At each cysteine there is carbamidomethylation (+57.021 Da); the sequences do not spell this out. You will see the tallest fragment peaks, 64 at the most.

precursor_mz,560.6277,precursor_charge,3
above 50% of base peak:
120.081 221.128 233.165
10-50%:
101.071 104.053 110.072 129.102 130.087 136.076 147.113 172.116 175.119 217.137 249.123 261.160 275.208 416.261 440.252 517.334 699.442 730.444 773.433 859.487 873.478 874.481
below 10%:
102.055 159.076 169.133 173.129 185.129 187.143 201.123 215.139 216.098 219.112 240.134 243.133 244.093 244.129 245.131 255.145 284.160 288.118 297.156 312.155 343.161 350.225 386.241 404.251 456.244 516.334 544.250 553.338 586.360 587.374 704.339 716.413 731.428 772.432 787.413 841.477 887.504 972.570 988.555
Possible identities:
  TFVSQETGMPVDKLK [0.90]
Modified residues: none
Calculated mass: 1678.8600 Da
Intensity explained: 39%
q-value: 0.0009
Neutral mass: 1678.861 Da
Order not fixed by the main ion series: T1-F2, V3-E6, G8-M9, P10-L14
Identified fragments: 101.071 imm. Q, 102.055 imm. E, 104.053 imm. M, 120.081 imm. F, 129.102 y1-H2O, 130.087 y1-NH3, 147.113 y1, 221.128 a2, 249.123 b2, 288.118 int(ETG), 312.155 int(PVD), 350.225 y6++, 440.252 int(PVDK), 553.338 int(PVDKL), 699.442 y6, 887.504 y8, 988.555 y9

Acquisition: Taxonomy: Neurospora crassa. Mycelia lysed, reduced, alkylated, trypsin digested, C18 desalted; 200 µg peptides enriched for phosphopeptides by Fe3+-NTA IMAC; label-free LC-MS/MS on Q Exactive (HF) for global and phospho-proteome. The sample: strain: FGSC 2489; genotype: wild type; medium: Vogel's salts, pre-grown on 2% sucrose; treatment: glucomannodextrins; dose: 2 mM; time: 2 minute. Protein cleavage by trypsin.